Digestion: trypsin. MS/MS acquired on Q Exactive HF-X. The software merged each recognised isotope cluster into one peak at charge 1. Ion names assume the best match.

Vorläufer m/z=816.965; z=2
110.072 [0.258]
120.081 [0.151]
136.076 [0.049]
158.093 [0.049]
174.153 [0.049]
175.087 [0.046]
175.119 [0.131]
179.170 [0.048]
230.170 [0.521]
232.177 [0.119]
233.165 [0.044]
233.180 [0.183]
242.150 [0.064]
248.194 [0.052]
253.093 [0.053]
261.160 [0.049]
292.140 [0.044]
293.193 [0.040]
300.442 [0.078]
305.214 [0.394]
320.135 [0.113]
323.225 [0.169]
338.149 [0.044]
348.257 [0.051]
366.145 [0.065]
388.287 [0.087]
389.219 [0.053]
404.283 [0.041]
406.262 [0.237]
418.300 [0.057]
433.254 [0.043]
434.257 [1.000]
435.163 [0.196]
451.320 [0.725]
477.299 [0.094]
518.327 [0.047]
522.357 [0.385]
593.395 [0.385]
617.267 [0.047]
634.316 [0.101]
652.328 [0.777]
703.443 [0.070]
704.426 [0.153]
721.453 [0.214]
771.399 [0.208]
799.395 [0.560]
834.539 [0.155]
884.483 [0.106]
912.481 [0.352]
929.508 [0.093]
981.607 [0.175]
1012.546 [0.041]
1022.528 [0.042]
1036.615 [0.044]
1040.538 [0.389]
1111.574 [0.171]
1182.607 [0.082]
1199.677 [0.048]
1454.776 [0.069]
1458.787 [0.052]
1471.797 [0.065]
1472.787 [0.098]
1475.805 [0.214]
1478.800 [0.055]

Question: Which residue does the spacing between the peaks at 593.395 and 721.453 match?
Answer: Here the gap is 128.058, a match for glutamine (Q) with its residue mass of 128.059.

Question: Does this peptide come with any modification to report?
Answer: Yes. What should be reported: a TMTpro tag on the N-terminus, dioxidation on W2 and a TMTpro tag on K8.

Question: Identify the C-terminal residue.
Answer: Residue: lysine (K).

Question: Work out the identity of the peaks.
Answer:
Imm-F: 120.081
internal FL-CO: 233.165
internal LQ: 242.150
internal FL: 261.160
cleaved tag: 305.214
internal W(+31.99)F-CO: 338.149
internal W(+31.99)F: 366.145
internal FLQ: 389.219
a1+: 406.262
b1+: 434.257
y1+: 451.320
y2+: 522.357
y3+: 593.395
b2-H2O+: 634.316
b2+: 652.328
y4-H2O+: 703.443
y4-NH3+: 704.426
y4+: 721.453
a3+: 771.399
b3+: 799.395
y5+: 834.539
a4+: 884.483
b4+: 912.481
y6+: 981.607
a5+: 1012.546
b5-H2O+: 1022.528
b5+: 1040.538
b6+: 1111.574
b7+: 1182.607
y7+: 1199.677

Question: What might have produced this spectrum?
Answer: (+304.21)-EW(+31.99)FLQAAK(+304.21)
Assignment confidence: highly likely, 90%

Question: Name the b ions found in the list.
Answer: b1, b2, b3, b4, b5, b6 and b7.

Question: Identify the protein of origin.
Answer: Glucose-6-phosphate isomerase (GPI, P06744), residues 227 to 234.

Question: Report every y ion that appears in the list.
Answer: y1, y2, y3, y4, y5, y6 and y7.

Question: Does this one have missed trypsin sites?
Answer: Missed cleavages: none.